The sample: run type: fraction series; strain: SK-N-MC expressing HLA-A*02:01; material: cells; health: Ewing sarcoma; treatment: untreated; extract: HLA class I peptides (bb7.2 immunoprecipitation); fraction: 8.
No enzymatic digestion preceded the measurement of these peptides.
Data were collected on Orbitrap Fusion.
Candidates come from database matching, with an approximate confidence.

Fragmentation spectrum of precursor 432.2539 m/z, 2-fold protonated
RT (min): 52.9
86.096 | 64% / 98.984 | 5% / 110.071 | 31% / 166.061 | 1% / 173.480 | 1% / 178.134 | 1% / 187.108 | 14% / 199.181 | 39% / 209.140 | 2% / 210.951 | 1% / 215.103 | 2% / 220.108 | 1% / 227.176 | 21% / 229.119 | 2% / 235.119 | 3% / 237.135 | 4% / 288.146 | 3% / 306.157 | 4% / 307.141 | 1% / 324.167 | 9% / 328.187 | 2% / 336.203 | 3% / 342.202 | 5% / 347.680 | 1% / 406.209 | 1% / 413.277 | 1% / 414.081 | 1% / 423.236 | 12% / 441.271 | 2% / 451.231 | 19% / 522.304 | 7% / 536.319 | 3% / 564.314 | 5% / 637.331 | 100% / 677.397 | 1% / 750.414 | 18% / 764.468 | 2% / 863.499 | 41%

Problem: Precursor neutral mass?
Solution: 862.493 Da; that is (m/z − 1.00728) times 2.

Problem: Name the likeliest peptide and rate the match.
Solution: LLDVVHPA, probability 0.99

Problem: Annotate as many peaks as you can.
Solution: 86.10 -> imm(L/I); 110.07 -> imm(H); 187.11 -> y_2; 199.18 -> a_2; 209.14 -> int VH-CO; 215.10 -> int DV; 227.18 -> b_2; 229.12 -> int LD; 235.12 -> int HP; 237.14 -> int VH; 306.16 -> y_3-H2O; 324.17 -> y_3; 328.19 -> int LDV; 336.20 -> int VVH; 342.20 -> b_3; 413.28 -> a_4; 423.24 -> y_4; 441.27 -> b_4; 451.23 -> int DVVH; 522.30 -> y_5; 637.33 -> y_6; 677.40 -> b_6; 750.41 -> y_7; 863.50 -> precursor

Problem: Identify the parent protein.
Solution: T-complex protein 1 subunit eta (CCT7, Q99832), residues 68 to 75.

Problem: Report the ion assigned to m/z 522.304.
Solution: The peak at m/z 522.304 is assigned to y_5, which represents the last 5 residues (VVHPA), charge 1+.

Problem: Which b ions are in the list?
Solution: b2, b3, b4 and b6.

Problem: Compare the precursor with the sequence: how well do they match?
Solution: Theoretical m/z 432.2529; mass error +2.3 ppm.